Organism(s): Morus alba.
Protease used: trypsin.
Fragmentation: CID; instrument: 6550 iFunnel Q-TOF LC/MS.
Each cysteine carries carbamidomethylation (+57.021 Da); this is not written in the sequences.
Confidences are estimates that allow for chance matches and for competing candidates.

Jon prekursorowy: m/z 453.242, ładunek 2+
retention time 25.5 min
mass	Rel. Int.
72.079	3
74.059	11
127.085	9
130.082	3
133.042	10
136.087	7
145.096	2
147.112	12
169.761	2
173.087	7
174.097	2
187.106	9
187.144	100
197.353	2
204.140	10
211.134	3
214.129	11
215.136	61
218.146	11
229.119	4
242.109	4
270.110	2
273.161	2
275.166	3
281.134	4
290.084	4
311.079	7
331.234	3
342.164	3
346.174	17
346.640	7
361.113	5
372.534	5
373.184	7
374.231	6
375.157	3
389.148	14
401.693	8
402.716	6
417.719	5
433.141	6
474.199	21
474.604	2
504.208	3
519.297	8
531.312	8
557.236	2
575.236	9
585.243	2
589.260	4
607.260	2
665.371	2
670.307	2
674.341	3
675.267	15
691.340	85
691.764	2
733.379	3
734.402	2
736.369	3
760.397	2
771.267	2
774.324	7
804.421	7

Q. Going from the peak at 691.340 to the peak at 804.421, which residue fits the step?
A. The two peaks differ by 113.081; this matches leucine or isoleucine (L/I), residue mass 113.084.

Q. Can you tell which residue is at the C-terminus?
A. K, that is, lysine.

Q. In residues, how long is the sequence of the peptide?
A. The peptide has 8 residues.

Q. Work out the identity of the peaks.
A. 147.112 y1 +K | 218.146 y2 +A | 331.234 y3 +I | 531.312 y5 +EA | 691.340 y6 +C | 346.174 y6 2+ | 804.421 y7 +L | 402.716 y7 2+ | 215.136 b2 +TL | 504.208 b4 +CE | 575.236 b5 +A | 557.236 b5-H2O | 74.059 a1 | 187.144 a2 | 361.113 int. CEA | 474.199 int. LCEA | 133.042 Imm-C(cam)

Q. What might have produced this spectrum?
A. TLCEAIAK (confidence 99%)

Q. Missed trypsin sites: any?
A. None were missed.

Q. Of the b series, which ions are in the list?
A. b2, b4 and b5.